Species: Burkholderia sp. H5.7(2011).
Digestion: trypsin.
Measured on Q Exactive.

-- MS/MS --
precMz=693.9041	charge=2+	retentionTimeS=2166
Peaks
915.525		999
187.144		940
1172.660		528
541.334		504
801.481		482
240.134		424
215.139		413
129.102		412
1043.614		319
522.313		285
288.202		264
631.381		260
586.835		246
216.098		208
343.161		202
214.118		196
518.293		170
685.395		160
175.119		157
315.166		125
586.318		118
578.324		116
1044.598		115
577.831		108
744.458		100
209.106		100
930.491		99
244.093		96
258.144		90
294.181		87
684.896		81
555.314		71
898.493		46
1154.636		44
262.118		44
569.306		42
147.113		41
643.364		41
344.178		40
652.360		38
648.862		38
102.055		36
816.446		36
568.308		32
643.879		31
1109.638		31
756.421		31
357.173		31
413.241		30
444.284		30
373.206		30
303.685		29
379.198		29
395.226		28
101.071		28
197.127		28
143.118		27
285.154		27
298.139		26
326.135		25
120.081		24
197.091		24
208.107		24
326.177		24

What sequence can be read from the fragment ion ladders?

Given a precursor m/z of 693.9041 and a charge of 2+, the neutral mass equals 1385.794 Da.

The y ions, taken from the C-terminus, build up from water plus a proton (19.018):
y1 175.119: +156.101 = R
y2 288.202: +113.083 = L/I
y4 518.293: +230.091 = a gap consistent with E + T, or M + V
y5 631.381: +113.088 = L/I
y6 744.458: +113.077 = L/I
y7 801.481: +57.023 = G
y8 915.525: +114.044 = N
y9 1043.614: +128.089 = K
y10 1172.660: +129.046 = E
From the last y ion to the intact peptide (MH+): 214.14 = a gap consistent with L/I + T

For the b series, read from the N-terminus and start from a proton (1.007):
b2 215.139: +214.132 = a gap consistent with L/I + T
b3 344.178: +129.039 = E
b5 586.318: +242.140 = a gap consistent with E + L/I, or K + N
b7 756.421: +170.103 = a gap consistent with A + V, or G + L/I

That gives [gap 214.132]EKNGLL[gap 230.091]LR; these steps do not settle the rest. Mass does not tell L from I, so L stands for either.

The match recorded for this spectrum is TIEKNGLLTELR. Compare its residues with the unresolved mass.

- TI: calculated 214.132, observed 214.132
- TE: calculated 230.090, observed 230.091
Peptide mass: 1385.788 Da (calculated).

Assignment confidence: high
Labelled peaks: {"102.055": "immonium E", "175.119": "y1", "187.144": "a2", "197.127": "b2-H2O", "215.139": "b2", "240.134": "internal EK-H2O", "258.144": "internal EK", "285.154": "internal NGL", "288.202": "y2", "344.178": "b3", "518.293": "y4", "522.313": "y9 2+", "568.308": "b5-H2O", "577.831": "y10-H2O 2+", "578.324": "y10-NH3 2+", "586.318": "b5", "586.835": "y10 2+", "631.381": "y5", "684.896": "precursor-H2O 2+", "744.458": "y6", "756.421": "b7", "801.481": "y7", "898.493": "y8-NH3", "915.525": "y8", "1043.614": "y9", "1172.660": "y10"}